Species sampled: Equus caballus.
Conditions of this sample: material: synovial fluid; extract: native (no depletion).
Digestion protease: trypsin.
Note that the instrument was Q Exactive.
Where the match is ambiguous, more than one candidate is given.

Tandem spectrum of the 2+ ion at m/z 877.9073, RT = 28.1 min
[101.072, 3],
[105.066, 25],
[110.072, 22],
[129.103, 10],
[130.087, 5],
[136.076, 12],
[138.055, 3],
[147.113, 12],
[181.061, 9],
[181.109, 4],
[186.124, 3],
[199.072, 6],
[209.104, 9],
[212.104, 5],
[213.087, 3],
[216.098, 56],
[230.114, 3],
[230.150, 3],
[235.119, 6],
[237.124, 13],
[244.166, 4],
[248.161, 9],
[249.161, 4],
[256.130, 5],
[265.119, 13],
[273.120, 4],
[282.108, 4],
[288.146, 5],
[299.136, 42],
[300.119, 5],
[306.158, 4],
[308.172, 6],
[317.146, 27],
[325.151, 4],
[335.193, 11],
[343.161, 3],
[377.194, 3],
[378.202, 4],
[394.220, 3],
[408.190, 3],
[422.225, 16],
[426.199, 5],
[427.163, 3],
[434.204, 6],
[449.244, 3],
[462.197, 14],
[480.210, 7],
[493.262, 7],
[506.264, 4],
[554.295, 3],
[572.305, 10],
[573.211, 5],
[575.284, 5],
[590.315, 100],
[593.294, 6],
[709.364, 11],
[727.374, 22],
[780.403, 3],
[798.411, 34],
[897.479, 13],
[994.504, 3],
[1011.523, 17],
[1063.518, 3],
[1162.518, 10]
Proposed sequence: SQTYIC(triox)NVAHPASSTK
ID confidence: 90%
Mods: trioxidation on C6
Formula: C72H115N21O28S
Theoretical neutral mass: 1753.7941 Da
Precursor error: +3.4 ppm
Bonds covered: 14 of 15
Precursor neutral mass: 1753.800 Da
Residues whose order the peaks leave open: S1-Q2
Annotation:
y1 +K 147.113
y2 +T 248.161
y3 +S 335.193
y4 +S 422.225
y5 +A 493.262
y6 +P 590.315
y7 +H 727.374
y8 +A 798.411
y9 +V 897.479
y9^2 449.244
y10 +N 1011.523
y10^2 506.264
y11 +C(triox) 1162.518
b2 +SQ 216.098
b3 +T 317.146
b4 +Y 480.210
b5 +I 593.294
y1-18 129.103
y1-17 130.087
y2-18 230.150
y6-18 572.305
y7-18 709.364
y8-18 780.403
y10-17 994.504
b2-17 199.072
b3-18 299.136
b3-17 300.119
b4-18 462.197
b5-18 575.284
int(AH-28) 181.109
int(AH) 209.104
int(QT-18) 212.104
int(QT) 230.114
int(HP) 235.119
int(TY-28) 237.124
int(PAS) 256.130
int(TY) 265.119
int(AHP) 306.158
int(VAH) 308.172
int(PASS) 343.161
int(AHPA) 377.194
int(TYI) 378.202
Imm-Q 101.072
Imm-H 110.072
Imm-Y 136.076